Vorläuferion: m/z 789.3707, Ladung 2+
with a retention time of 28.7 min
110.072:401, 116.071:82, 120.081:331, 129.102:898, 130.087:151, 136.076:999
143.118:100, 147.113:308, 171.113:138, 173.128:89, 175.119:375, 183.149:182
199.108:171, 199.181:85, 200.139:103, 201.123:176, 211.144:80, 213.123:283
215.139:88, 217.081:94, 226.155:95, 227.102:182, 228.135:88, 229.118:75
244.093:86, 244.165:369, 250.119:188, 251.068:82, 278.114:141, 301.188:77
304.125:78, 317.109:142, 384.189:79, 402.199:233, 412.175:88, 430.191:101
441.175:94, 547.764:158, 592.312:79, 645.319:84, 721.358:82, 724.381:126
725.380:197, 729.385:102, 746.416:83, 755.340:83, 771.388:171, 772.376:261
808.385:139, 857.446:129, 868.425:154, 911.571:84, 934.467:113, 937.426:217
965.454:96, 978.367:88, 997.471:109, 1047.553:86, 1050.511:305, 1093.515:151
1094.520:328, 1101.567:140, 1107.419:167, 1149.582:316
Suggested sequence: VAENAGAC(+57.02)AVMSLER
Confidence: probable
PTMs: carbamidomethylation on C8
Error: -4.4 ppm
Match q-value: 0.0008
Precursor neutral mass: 1576.727 Da
Residues the ladder does not order: V1-A2, E3-A5, G6-A7, C8-E14
Interpreted peaks: 175.119 [y1]; 1093.515 [y10]; 171.113 [b2]; 143.118 [a2]; 965.454 [y8]

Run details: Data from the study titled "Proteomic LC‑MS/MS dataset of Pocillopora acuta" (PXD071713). Origin (species): Pocillopora acuta. The sample: material: whole larvae (pool of 10); time: planula larva. Cleaved with trypsin. Fragment spectra were generated by HCD and measured on Q Exactive HF.